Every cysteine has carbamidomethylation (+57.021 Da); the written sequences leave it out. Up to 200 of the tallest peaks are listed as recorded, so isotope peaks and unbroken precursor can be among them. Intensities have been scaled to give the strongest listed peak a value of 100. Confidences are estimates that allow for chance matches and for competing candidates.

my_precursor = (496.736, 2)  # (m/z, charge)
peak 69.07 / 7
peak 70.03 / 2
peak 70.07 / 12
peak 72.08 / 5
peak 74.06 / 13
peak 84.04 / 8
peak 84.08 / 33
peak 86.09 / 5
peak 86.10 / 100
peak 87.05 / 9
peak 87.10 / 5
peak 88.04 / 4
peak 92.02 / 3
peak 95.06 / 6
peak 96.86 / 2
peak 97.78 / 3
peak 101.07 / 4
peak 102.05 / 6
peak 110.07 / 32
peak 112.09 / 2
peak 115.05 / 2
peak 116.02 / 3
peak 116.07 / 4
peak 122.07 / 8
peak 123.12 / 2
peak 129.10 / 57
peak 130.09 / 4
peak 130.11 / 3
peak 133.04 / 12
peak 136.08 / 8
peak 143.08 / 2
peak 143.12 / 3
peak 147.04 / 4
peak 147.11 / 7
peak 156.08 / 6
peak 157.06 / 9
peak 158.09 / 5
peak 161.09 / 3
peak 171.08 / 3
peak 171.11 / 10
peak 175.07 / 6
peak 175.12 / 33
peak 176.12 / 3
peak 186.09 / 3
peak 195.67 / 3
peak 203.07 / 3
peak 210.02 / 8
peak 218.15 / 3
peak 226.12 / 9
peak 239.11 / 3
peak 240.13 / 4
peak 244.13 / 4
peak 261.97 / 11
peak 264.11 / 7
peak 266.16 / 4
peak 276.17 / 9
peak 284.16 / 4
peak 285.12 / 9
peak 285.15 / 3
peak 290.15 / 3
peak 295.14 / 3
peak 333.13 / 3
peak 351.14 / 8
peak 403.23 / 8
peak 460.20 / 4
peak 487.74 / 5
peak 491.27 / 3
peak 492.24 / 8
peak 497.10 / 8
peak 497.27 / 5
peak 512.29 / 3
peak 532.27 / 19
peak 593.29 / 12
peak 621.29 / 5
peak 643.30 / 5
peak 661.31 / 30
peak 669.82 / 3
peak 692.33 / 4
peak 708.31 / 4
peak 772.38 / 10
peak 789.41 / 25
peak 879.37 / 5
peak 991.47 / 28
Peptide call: IGNDTSETR (very likely, 95%)
Modified residues: none
Theoretical neutral mass: 991.4571 Da
Intensity explained: 33%
Backbone bonds with an ion: 7 of 8
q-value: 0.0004
Protein: Protein-glutamine gamma-glutamyltransferase 2 (Tgm2, P21981)
Protein positions: 495-503
Protein's organism: Mus musculus
Neutral mass: 991.457 Da
Specificity: one end was not made by the enzyme
Order taken from the database: S6-E7
Marked peaks: y1 (175.12); y2 (276.17); y4 (492.24); y5 (593.29); y6 (708.31); y8 (879.37); b2 (171.11); b3 (285.15); y1-NH3 (158.09); a2 (143.12); parent-H2O++ (487.74); immonium T (74.06); immonium E-H2O (84.04); immonium L/I (86.10); immonium N (87.05); immonium D (88.04); immonium E (102.05); immonium R-NH3 (112.09); immonium L/I isotope (87.10); y1 isotope (176.12)

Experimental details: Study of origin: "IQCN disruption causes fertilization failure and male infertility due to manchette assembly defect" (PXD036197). Sample source (organism): Mus musculus. Conditions of this sample: strain: C57BL/6J; material: testis; time: 8 weeks of age; extract: calmodulin immunoprecipitation eluate. The digesting enzyme was trypsin. The measurements were made on Q Exactive HF. The peak lists were processed by MaxQuant, which moves fragments of known charge to their 1+ m/z.